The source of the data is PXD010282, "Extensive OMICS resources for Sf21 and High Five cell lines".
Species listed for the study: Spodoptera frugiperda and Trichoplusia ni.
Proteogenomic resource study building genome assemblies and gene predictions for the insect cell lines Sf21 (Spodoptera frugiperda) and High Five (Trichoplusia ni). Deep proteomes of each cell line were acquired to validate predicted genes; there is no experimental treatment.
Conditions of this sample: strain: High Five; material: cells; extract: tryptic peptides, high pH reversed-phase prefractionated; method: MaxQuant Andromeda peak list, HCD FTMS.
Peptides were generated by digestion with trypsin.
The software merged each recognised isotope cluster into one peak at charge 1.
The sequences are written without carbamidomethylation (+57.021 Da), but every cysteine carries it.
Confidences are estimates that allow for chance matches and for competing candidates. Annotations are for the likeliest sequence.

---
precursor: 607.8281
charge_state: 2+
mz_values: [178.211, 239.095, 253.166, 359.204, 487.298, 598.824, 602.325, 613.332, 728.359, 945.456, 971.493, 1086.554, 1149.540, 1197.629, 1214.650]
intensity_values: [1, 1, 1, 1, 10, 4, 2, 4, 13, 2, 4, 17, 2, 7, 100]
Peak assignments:
ion	m/z
b2-17	253.166
y4	487.298
p-18^2	598.824
y5	602.325
b5	613.332
b6	728.359
y8	945.456
b8	971.493
p	1214.650
Sequence: LRDLDDSRPK
Confidence: high, 90%
Modifications: none
Chemical formula: C50H87N17O18
Monoisotopic mass: 1213.6415 Da
Bond coverage: 4 of 9
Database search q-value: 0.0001
Source protein: Fatty acid synthase (LOC113498344, A0A7E5W0P0)
Residues: 976-985
Organism: Trichoplusia ni
Observed mass: 1213.642 Da